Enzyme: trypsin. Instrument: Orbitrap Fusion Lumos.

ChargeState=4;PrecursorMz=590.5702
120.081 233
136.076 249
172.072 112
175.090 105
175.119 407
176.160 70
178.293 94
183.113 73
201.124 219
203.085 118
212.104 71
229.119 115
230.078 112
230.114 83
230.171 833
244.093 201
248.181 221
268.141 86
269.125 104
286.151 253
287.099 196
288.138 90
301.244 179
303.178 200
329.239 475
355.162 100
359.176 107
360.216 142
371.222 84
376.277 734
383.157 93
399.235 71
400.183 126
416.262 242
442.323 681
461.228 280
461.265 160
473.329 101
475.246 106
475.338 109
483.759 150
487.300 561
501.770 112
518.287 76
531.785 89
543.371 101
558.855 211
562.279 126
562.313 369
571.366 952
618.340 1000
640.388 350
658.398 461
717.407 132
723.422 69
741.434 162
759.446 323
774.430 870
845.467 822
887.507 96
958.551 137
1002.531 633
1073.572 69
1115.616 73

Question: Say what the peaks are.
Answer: 175.12 [y1 +R], 303.18 [y2 +Q], 416.26 [y3 +L], 487.30 [y4 +A], 618.34 [y5 +M], 717.41 [y6 +V], 774.43 [y7 +G], 845.47 [y8 +A], 958.55 [y9 +L], 1073.57 [y10 +D], 329.24 [b1 +[TMT6plex]-V], 442.32 [b2 +I], 571.37 [b3 +E], 658.40 [b4 +S], 759.45 [b5 +T], 887.51 [b6 +Q], 1002.53 [b7 +D], 1115.62 [b8 +L], 286.15 [y2-NH3], 399.24 [y3-NH3], 640.39 [b4-H2O], 741.43 [b5-H2O], 301.24 [a1], 543.37 [a3], 172.07 [int(GN)], 175.09 [int(MA-CO)], 201.12 [int(DL-CO)], 203.09 [int(MA)], 212.10 [int(TQ-H2O)], 229.12 [int(DL)], 230.08 [int(ND)], 230.11 [int(TQ)], 244.09 [int(QD)], 287.10 [int(GND)], 288.14 [int(GVM)], 359.18 [int(AGVM)], 400.18 [int(DLGN)], 230.17 [cleaved tag]

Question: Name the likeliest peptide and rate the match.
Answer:
1) [TMT6plex]-VIESTQDLGNDLAGVMALQR 99%

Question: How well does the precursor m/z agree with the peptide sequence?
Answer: The mass error is +4.3 ppm, as the calculated m/z is 590.5677.

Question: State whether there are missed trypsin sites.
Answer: Missed cleavages: none.